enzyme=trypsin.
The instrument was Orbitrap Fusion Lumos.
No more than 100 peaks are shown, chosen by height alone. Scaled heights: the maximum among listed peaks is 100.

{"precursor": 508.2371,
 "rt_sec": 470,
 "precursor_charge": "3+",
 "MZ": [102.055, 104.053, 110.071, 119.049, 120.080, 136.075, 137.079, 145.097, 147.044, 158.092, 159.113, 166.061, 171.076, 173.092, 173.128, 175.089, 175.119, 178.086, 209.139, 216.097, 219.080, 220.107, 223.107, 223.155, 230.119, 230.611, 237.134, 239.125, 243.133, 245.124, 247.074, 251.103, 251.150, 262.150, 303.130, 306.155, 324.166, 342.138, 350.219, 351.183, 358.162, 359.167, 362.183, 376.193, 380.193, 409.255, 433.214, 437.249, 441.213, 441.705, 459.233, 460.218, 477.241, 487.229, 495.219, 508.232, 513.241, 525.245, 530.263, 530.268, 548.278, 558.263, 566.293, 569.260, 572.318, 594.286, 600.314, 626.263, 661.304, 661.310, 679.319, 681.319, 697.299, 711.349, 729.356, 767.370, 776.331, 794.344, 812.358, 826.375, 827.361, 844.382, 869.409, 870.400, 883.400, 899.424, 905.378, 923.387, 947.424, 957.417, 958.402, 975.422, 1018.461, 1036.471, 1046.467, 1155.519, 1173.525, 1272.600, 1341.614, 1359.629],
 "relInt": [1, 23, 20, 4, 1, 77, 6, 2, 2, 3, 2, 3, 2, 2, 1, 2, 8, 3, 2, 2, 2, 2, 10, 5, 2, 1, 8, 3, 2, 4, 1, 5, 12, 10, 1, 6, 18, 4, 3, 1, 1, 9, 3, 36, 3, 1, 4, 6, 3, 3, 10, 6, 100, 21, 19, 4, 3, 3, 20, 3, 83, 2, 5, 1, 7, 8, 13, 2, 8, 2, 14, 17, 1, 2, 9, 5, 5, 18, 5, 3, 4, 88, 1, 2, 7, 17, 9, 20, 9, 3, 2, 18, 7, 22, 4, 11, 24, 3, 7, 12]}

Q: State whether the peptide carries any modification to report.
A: No, there is none to report.

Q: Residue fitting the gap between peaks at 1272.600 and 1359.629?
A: The match is serine (S): gap 87.029, residue mass 87.032.

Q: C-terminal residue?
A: R, that is, arginine.

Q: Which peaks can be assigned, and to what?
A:
- imm. E, 102.055
- imm. M, 104.053
- imm. H, 110.071
- imm. Y, 136.075
- imm. Y+i, 137.079
- internal AT-CO, 145.097
- y1-NH3, 158.092
- internal AT, 173.092
- y1, 175.119
- internal VH-CO, 209.139
- internal TN, 216.097
- internal DM-CO, 219.080
- a2, 223.107
- internal HL-CO, 223.155
- y4-H2O^2, 230.119
- y4-NH3^2, 230.611
- internal VH, 237.134
- y4^2, 239.125
- internal LE, 243.133
- y2-NH3, 245.124
- internal DM, 247.074
- b2, 251.103
- internal HL, 251.150
- y2, 262.150
- internal TNS, 303.130
- internal SVH-H2O, 306.155
- internal SVH, 324.166
- internal VHL, 350.219
- internal LED, 358.162
- y3-NH3, 359.167
- internal HLE-H2O, 362.183
- y3, 376.193
- internal HLE, 380.193
- internal SVHL, 437.249
- y4-H2O, 459.233
- y4-NH3, 460.218
- y4, 477.241
- b4, 487.229
- internal HLED, 495.219
- prec^3, 508.232
- y5-H2O, 530.268
- y5, 548.278
- a5, 572.318
- b5, 600.314
- y6-H2O, 661.310
- y6, 679.319
- b6-H2O, 711.349
- b6, 729.356
- y7-H2O, 776.331
- y7, 794.344
- b7-H2O, 826.375
- b7, 844.382
- y8-H2O, 905.378
- y8, 923.387
- a8, 947.424
- b8-H2O, 957.417
- b8, 975.422
- y9-H2O, 1018.461
- y9, 1036.471
- b9, 1046.467
- y10-H2O, 1155.519
- y10, 1173.525
- y11, 1272.600
- y12-H2O, 1341.614
- y12, 1359.629

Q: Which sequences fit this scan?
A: YSVHLEDMATNSR
Posterior probability: 0.99
Lower-ranked matches: nothing close